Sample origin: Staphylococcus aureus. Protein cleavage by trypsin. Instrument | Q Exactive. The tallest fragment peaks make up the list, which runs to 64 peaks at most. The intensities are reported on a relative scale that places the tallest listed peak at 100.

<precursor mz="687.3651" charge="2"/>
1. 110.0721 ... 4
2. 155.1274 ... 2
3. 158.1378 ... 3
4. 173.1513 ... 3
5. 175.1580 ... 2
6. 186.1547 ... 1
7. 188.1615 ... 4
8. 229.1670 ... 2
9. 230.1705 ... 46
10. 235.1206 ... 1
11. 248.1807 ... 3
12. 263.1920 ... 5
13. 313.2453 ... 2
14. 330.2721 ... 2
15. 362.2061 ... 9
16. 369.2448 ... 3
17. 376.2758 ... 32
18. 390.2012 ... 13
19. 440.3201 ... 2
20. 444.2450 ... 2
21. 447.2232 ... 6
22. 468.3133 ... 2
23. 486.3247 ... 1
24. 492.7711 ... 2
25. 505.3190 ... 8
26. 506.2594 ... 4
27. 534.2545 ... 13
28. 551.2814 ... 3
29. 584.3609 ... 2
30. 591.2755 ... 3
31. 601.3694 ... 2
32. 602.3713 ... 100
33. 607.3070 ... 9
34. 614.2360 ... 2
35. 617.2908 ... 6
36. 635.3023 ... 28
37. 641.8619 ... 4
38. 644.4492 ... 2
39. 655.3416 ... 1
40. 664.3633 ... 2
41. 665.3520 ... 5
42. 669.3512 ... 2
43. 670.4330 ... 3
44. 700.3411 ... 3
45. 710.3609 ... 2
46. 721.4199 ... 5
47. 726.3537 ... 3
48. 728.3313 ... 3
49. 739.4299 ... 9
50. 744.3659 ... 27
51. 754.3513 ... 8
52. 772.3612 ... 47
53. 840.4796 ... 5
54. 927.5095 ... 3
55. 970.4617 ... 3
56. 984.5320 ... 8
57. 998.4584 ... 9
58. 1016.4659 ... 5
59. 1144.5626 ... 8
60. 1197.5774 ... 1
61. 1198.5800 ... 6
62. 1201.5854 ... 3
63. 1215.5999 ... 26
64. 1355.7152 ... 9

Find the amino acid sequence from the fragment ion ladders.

The 2+ precursor at m/z 687.3651 corresponds to a neutral mass of 1372.716 Da.

y ladder as read from the C-terminus, with water plus a proton (19.018) as the base:
y1 376.2758: +357.2580 = K(+229.16)
y2 505.3190: +129.0432 = E
y3 602.3713: +97.0523 = P
y4 739.4299: +137.0586 = H
y5 840.4796: +101.0497 = T
y6 927.5095: +87.0299 = S
y7 984.5320: +57.0225 = G
Intact peptide (MH+) less the final y ion: 389.19 = C(+57.02) with the terminal +229.16

b series, N-terminal residue first, counted from a proton (1.007):
b1 390.2012: +389.1939 = C(+57.02) with the terminal +229.16
b2 447.2232: +57.0220 = G
b3 534.2545: +87.0313 = S
b4 635.3023: +101.0478 = T
b5 772.3612: +137.0589 = H
b7 998.4584: +226.0972 = a gap that fits E + P (order open)
The last b ion falls 357.25 short of MH+ minus water, which corresponds to K(+229.16)

The peptide matched here is [TMT6plex]-C[Carbamidomethyl]GSTHPEK[TMT6plex]; its mass is calculated as 1372.717 Da.

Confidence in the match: high
Peaks accounted for: 376.2758 y1; 505.3190 y2; 602.3713 y3; 739.4299 y4; 840.4796 y5; 927.5095 y6; 984.5320 y7; 492.7711 y7 2+; 390.2012 b1; 447.2232 b2; 534.2545 b3; 635.3023 b4; 772.3612 b5; 998.4584 b7; 584.3609 y3-H2O; 721.4199 y4-H2O; 617.2908 b4-H2O; 754.3513 b5-H2O; 362.2061 a1; 506.2594 a3; 607.3070 a4; 744.3659 a5; 970.4617 a7; 235.1206 int. HP; 110.0721 immonium H; 230.1705 intact tag